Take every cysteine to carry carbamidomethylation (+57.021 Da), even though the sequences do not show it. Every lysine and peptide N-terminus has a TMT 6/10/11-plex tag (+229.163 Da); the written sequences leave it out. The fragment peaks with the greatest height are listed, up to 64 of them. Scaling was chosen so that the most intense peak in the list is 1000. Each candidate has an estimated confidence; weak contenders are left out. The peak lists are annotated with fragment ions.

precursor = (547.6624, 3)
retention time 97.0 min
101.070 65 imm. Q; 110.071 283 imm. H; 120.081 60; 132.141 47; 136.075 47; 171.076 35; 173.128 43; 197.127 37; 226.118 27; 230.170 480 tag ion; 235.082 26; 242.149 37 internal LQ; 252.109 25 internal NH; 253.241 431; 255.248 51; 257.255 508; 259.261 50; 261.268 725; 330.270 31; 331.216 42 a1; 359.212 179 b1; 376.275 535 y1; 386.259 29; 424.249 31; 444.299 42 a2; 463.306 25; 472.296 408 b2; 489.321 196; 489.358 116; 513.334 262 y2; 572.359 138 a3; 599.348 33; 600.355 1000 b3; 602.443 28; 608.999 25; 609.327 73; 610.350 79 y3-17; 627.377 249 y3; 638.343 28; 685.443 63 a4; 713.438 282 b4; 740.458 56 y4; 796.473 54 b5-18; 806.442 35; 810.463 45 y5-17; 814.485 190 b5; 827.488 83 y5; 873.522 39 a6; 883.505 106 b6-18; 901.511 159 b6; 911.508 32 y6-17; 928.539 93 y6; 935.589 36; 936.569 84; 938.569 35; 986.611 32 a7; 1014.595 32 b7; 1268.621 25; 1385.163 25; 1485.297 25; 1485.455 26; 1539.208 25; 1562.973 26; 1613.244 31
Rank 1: ELQITSLNHK (0.50); ELQLTSLNHK (0.50)
The I/L forms fit the peaks equally well.
Observed mass: 1639.965 Da

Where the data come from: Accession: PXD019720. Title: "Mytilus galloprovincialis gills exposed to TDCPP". Sample: Mytilus galloprovincialis. Experimental condition: run type: fraction series; material: gills; mixed conditions: control, solvent control (acetone) and TDCPP 10 µg/L at 7 and 28 days; extract: high pH reversed-phase peptide fraction; fraction: fraction 7. enzyme=trypsin. Acquired on LTQ Orbitrap Elite.